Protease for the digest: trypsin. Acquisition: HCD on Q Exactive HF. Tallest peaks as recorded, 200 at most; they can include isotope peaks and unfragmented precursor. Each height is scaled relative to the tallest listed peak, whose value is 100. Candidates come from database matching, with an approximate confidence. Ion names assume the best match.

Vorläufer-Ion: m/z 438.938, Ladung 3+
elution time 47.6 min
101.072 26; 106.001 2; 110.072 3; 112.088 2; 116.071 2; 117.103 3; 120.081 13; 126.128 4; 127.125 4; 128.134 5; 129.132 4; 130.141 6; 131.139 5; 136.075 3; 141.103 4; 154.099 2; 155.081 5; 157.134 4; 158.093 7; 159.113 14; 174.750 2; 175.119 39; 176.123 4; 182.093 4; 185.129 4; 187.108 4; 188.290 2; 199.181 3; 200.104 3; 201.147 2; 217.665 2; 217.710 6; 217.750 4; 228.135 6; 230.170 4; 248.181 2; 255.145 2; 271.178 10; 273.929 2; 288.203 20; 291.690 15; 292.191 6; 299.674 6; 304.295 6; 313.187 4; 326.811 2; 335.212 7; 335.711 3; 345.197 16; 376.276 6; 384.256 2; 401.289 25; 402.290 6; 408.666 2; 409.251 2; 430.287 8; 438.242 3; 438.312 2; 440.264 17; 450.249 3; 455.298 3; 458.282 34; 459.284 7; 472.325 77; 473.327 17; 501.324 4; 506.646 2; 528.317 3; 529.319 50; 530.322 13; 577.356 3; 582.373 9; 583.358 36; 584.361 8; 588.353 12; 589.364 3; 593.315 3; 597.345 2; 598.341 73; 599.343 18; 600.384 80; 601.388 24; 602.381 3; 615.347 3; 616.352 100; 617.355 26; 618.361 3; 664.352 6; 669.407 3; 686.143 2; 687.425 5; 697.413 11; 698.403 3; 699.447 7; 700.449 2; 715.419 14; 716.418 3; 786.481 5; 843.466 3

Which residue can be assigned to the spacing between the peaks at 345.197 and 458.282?
It works out to 113.085, which fits leucine or isoleucine (L/I) (residue mass 113.084).

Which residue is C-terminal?
That is arginine (R).

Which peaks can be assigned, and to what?
y1 +R (175.119), y2 +L (288.203), y3 +L (401.289), y3 2+ (201.147), y4 +A (472.325), y5 +Q (600.384), y6 +V (699.447), y7 +S (786.481), b1 +(+229.16)-D (345.197), b2 +L (458.282), b3 +A (529.319), b4 +S (616.352), b5 +V (715.419), y1-NH3 (158.093), y2-NH3 (271.178), y4-NH3 (455.298), y5-NH3 (583.358), b4-H2O (598.341), b5-H2O (697.413), a2 (430.287), a3 (501.324), a4 (588.353), a5 (687.425), int. LA-CO (157.134), int. SV-CO (159.113), int. LA (185.129), int. SV (187.108), int. QA (200.104), int. VQ (228.135), int. QAL (313.187), Imm-Q (101.072), Imm-R-NH3 (112.088), whole tag (230.170), tag reporter (126.128), tag reporter (127.125), tag reporter (128.134), tag reporter (129.132), tag reporter (130.141), tag reporter (131.139), y1 iso1 (176.123), y3 iso1 (402.290), b2 iso1 (459.284), y4 iso1 (473.327), b3 iso1 (530.322), y5-NH3 iso1 (584.361), b4-H2O iso1 (599.343), y5 iso1 (601.388), b4 iso1 (617.355), b4 iso2 (618.361), y6 iso1 (700.449), b5 iso1 (716.418)

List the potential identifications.
(+229.16)-DLASVQALLR
Confidence in the match: 0.99

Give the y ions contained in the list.
y1, y2, y3, y4, y5, y6 and y7.